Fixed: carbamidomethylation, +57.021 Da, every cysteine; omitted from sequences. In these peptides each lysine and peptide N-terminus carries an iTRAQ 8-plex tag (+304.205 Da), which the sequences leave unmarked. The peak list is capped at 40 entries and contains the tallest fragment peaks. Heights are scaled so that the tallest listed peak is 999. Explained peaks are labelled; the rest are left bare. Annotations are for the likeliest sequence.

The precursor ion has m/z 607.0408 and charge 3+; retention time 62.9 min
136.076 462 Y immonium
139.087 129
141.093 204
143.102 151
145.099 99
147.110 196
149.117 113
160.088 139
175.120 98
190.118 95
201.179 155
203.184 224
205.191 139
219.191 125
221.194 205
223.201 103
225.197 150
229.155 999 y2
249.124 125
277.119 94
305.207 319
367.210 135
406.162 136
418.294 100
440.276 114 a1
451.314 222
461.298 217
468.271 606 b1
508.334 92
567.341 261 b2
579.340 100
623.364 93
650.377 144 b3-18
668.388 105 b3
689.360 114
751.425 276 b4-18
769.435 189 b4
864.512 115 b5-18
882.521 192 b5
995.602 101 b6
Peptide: YVTTLLYKPI
Match probability: 0.99
Other contenders: none close
Elemental formula: C74[13C]14H143N17[15N]2O21
Backbone bonds with an ion: 7 of 9
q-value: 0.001

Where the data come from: The sample material stems from Sus scrofa domesticus. Experimental condition: run type: fraction series; strain: Duroc x Landrace x Large White crossbred; material: longissimus dorsi skeletal muscle; multiplexed diets: control (1.31% lysine), lysine deficiency (0.83% lysine), lysine rescue, pooled reference; fraction: 12. The protease used was trypsin. MS2 spectra: HCD, acquired on Orbitrap Fusion.